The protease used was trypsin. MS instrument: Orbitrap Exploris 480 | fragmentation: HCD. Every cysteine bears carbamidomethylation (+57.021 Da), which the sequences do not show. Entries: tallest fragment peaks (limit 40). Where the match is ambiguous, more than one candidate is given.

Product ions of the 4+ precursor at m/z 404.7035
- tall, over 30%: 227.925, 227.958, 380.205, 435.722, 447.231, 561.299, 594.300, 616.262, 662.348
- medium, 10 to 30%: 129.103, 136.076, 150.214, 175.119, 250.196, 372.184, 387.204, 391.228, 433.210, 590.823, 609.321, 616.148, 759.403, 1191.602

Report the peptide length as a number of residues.
It has 13 residues.

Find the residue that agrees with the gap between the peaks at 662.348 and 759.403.
A residue mass of 97.053, that of proline (P), matches the observed gap of 97.055.

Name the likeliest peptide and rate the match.
1. NKEEDLQPTKEER: near certain, 99%

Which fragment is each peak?
y1 at 175.119, b3 at 372.184, y6^2 at 380.205, y3 at 433.210, y7-NH3^2 at 435.722, y4 at 561.299, b5 at 616.262, y5 at 662.348, y6 at 759.403

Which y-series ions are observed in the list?
y1, y3, y4, y5 and y6.

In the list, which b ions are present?
b3 and b5.